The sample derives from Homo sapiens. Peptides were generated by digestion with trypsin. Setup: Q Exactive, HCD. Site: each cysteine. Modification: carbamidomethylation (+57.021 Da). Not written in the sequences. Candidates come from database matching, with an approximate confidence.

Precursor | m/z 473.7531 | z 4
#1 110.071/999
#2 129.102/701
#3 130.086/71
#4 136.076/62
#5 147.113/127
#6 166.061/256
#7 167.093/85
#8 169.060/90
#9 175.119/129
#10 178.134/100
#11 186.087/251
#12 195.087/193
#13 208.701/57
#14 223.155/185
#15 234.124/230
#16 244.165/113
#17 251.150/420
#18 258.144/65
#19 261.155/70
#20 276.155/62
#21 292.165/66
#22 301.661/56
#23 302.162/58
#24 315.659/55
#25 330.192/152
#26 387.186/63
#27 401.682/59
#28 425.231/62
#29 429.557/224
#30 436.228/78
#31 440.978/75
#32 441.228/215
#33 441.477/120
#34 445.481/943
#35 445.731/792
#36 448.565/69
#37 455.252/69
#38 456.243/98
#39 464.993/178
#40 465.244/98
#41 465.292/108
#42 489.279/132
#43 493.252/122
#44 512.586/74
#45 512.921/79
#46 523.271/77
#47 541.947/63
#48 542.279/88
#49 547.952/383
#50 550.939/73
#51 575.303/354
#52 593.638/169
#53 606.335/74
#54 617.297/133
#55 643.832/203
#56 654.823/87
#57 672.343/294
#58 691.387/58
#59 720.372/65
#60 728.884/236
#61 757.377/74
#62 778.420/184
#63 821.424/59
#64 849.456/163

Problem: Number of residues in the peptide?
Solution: It has 17 residues.

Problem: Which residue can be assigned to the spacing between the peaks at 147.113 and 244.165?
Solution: They sit 97.052 apart, and that matches proline (P) (residue mass 97.053).

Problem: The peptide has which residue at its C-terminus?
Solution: It is lysine (K).

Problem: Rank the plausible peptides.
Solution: LHGQLGHGDKASYRQPK
Estimated probability: 0.99

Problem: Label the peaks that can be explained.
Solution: 147.11 y1 +K, 244.17 y2 +P, 691.39 y5 +YRQ, 778.42 y6 +S, 849.46 y7 +A, 425.23 y7(2+), 489.28 y8(2+) +K, 575.30 y10(2+) +GD, 643.83 y11(2+) +H, 429.56 y11(3+), 672.34 y12(2+) +G, 448.57 y12(3+), 728.88 y13(2+) +L, 821.42 y15(2+) +GQ, 547.95 y15(3+), 593.64 y16(3+) +H, 445.48 y16(4+), 251.15 b2 +LH, 436.23 b4 +GQ, 606.34 b6 +LG, 129.10 y1-H2O, 130.09 y1-NH3, 720.37 y13-NH3(2+), 223.16 a2, 167.09 int HG-CO, 186.09 int GQ, 195.09 int HG, 110.07 imm H, 136.08 imm Y, 445.73 y16(4+) iso1